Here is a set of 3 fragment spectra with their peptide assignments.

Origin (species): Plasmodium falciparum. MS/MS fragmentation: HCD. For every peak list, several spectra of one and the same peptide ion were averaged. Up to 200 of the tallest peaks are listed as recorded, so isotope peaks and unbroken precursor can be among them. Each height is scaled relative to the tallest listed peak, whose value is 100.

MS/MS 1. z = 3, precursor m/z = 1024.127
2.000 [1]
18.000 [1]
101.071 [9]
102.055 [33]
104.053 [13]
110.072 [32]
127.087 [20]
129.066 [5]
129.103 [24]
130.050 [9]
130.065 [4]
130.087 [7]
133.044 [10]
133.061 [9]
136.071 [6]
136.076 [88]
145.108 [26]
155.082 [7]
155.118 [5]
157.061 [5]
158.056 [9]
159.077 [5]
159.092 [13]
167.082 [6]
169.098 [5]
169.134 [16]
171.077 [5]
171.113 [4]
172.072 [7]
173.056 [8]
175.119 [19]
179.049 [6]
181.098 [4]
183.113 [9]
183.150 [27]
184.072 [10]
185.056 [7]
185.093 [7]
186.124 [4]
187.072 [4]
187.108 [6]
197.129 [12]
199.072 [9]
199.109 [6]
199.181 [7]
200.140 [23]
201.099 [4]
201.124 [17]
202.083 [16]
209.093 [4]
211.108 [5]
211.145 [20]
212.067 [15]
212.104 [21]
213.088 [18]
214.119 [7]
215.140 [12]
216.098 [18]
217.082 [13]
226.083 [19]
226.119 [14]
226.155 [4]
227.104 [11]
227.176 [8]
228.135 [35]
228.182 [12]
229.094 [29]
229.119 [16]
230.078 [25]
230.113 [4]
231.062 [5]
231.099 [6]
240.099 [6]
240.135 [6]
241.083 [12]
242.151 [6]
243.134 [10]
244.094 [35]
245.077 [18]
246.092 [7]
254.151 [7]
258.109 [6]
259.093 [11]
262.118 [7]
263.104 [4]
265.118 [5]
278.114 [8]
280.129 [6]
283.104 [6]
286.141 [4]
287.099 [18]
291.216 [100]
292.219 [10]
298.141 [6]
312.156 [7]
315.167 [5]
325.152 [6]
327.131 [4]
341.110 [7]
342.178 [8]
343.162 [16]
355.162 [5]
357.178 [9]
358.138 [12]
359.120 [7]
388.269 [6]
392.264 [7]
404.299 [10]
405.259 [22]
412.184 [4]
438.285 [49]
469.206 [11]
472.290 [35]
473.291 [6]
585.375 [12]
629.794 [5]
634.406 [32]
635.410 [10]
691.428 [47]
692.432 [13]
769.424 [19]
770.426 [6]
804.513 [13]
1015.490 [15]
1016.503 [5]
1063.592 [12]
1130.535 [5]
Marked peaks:
291.216 → y1+ +K[+144.1021]
438.285 → y2+ +F
634.406 → y4+ +PV
691.428 → y5+ +G
804.513 → y6+ +L
1063.592 → y9+ +SGD
472.290 → b3+ +[+144.1021]-VEV
585.375 → b4+ +L
769.424 → b6-H3PO4+
1015.490 → b8-H3PO4+
254.151 → internal GPV
286.141 → internal GDL
341.110 → internal DNE-H2O
343.162 → internal GDLG
359.120 → internal DNE
102.055 → immonium E
104.053 → immonium M
136.076 → immonium Y
145.108 → cleaved tag
292.219 → y1+ isotope
473.291 → b3+ isotope
635.410 → y4+ isotope
692.432 → y5+ isotope
770.426 → b6-H3PO4+ isotope
1016.503 → b8-H3PO4+ isotope
Possible sequences:
  [+144.1021]-VEVLS[+79.9663]DMDNEENYMNSGDLGPVFK[+144.1021]	probable
Modified residues: an iTRAQ 4-plex tag on the N-terminus, phosphorylation on S5 and an iTRAQ 4-plex tag on K24

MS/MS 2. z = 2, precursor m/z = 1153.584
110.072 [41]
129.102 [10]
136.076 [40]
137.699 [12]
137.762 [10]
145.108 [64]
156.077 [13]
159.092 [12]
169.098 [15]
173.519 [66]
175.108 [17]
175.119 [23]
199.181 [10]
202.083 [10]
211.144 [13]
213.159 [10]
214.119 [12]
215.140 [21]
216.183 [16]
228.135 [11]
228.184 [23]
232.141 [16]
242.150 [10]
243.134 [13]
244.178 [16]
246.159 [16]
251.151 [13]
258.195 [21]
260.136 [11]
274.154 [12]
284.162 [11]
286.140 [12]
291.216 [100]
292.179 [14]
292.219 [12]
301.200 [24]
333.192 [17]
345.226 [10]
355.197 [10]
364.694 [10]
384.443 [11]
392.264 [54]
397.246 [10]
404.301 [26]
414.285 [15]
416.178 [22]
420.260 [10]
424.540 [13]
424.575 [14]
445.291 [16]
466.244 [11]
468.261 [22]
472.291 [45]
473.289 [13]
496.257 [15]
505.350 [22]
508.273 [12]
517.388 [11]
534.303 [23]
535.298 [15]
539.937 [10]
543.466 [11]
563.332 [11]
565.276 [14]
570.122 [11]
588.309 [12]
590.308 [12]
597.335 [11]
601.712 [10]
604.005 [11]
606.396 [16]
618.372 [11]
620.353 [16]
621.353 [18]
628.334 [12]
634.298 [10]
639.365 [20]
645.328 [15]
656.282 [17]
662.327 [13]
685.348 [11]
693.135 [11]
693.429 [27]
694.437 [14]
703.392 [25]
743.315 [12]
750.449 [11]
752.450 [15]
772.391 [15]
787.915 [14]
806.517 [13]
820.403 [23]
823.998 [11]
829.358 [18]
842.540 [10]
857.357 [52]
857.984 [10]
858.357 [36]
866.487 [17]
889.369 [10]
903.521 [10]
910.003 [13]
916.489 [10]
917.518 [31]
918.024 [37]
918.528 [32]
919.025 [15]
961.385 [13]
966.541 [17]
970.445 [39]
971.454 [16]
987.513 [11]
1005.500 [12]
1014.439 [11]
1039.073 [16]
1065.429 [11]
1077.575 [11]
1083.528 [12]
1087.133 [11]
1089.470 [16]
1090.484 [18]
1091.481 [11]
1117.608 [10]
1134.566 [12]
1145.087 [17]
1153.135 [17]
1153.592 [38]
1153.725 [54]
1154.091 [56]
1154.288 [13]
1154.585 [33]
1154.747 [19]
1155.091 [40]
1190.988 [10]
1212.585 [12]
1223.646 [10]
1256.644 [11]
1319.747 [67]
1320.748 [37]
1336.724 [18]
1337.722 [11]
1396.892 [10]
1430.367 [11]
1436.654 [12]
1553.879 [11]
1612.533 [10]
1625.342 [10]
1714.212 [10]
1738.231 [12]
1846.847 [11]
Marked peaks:
291.216 → y1+ +K[+144.1021]
392.264 → y2+ +T
505.350 → y3+ +L
606.396 → y4+ +T
693.429 → y5+ +S
806.517 → y6+ +L
966.541 → y7+ +C[+57.0215]
1223.646 → y9+ +EQ
1336.724 → y10+ +L
987.513 → y15++
246.159 → b1+ +[+144.1021]-T
333.192 → b2+ +S
496.257 → b3+ +Y
656.282 → b4+ +C[+57.0215]
743.315 → b5+ +S
857.357 → b6+ +N
970.445 → b7+ +I
1083.528 → b8+ +L
1212.585 → b9+ +E
1077.575 → y8-NH3+
468.261 → a3+
829.358 → a6+
1145.087 → precursor-NH3++
1153.592 → precursor++
136.076 → immonium Y
145.108 → cleaved tag
292.219 → y1+ isotope
694.437 → y5+ isotope
858.357 → b6+ isotope
971.454 → b7+ isotope
1154.091 → precursor++ isotope
1154.585 → precursor++ 2nd isotope
1155.091 → precursor++ 3rd isotope
1337.722 → y10+ isotope
Possible sequences:
  [+144.1021]-TSYC[+57.0215]SNILEQC[+57.0215]LSTLTK[+144.1021]	secure
Modified residues: an iTRAQ 4-plex tag on the N-terminus, carbamidomethylation on C4, carbamidomethylation on C11 and an iTRAQ 4-plex tag on K17

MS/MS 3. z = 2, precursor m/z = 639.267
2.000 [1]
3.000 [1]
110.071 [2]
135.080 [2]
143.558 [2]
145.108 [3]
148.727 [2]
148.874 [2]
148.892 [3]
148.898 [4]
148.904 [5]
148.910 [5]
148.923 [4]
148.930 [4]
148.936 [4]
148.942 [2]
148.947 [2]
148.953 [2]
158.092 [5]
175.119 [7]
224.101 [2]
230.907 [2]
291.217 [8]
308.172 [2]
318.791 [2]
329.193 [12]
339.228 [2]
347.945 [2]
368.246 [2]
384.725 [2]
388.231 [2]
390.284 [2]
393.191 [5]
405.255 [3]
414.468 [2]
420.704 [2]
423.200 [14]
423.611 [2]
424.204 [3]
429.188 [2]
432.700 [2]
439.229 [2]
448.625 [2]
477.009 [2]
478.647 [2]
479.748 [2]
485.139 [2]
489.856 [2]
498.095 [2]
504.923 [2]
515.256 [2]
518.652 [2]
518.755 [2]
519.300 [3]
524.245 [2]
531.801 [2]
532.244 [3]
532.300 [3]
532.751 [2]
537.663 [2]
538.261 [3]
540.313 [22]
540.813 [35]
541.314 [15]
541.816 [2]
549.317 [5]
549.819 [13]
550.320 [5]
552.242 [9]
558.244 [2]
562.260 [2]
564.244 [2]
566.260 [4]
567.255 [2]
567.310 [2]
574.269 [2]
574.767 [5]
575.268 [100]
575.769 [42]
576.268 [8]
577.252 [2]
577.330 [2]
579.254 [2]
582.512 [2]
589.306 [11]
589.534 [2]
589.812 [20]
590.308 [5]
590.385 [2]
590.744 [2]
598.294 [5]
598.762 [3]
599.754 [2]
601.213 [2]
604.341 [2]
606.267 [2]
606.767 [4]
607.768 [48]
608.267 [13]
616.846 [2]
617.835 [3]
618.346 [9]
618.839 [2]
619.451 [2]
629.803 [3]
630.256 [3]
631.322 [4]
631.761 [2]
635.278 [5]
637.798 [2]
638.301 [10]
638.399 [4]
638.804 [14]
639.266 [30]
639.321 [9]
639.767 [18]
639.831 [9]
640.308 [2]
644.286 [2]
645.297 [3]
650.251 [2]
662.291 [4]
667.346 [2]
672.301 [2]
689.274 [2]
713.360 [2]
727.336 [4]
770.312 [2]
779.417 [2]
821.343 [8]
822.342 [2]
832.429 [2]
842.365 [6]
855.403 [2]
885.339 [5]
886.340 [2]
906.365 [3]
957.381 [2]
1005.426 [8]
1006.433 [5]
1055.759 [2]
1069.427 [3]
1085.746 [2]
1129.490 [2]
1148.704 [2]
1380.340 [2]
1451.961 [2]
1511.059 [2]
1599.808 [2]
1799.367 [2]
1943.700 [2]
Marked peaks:
175.119 → y1+ +R
393.191 → y3+ +AM[+15.9949]
579.254 → y5+ +AD
308.172 → b1+ +[+144.1021]-Y
423.200 → b2+ +D
552.242 → b3+ +E
770.312 → b5+ +M[+15.9949]A
885.339 → b6+ +D
158.092 → y1-NH3+
329.193 → y3-CH4SO+
515.256 → y5-CH4SO+
662.291 → y6-CH4SO+
906.365 → y8-CH4SO+
635.278 → b4-CH4SO+
821.343 → b6-CH4SO+
524.245 → a3+
630.256 → precursor-H2O++
639.266 → precursor++
145.108 → cleaved tag
424.204 → b2+ isotope
639.767 → precursor++ isotope
822.342 → b6-CH4SO+ isotope
886.340 → b6+ isotope
Possible sequences:
  [+144.1021]-YDEM[+15.9949]ADAM[+15.9949]R	probable
Modified residues: an iTRAQ 4-plex tag on the N-terminus, oxidation on M4 and oxidation on M8